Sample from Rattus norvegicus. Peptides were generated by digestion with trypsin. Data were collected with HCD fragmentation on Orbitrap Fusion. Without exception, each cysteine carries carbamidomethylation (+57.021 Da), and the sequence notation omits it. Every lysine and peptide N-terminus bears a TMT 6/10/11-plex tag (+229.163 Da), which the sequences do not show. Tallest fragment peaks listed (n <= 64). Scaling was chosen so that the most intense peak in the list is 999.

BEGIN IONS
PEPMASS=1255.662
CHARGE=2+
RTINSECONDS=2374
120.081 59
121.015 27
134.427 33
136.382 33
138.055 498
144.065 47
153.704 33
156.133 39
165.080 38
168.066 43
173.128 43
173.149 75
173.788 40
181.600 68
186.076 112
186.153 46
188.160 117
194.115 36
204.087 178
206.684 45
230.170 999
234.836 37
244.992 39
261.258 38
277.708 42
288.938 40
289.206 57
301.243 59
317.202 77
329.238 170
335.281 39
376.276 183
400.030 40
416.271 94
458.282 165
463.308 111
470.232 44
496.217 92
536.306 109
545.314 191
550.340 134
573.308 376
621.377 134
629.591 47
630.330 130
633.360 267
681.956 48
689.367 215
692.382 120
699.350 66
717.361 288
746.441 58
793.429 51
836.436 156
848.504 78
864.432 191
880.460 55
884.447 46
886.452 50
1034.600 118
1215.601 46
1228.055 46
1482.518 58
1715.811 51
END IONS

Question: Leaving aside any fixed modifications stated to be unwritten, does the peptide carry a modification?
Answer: No.

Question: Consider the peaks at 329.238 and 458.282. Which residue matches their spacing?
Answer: The separation is 129.044, consistent with glutamate (E) at residue mass 129.043.

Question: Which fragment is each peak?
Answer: 376.28 is y1 +K; 463.31 is y2 +S; 550.34 is y3 +S; 621.38 is y4 +A; 848.50 is y6 +NL; 1034.60 is y8 +SV; 329.24 is b1 +V; 458.28 is b2 +E; 573.31 is b3 +D; 630.33 is b4 +G; 717.36 is b5 +S; 864.43 is b6 +F; 699.35 is b5-H2O; 301.24 is a1; 545.31 is a3; 689.37 is a5; 836.44 is a6; 120.08 is immonium F; 230.17 is cleaved tag

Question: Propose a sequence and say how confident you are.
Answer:
  VEDGSFPSGGNTVSVNLASSK (0.99)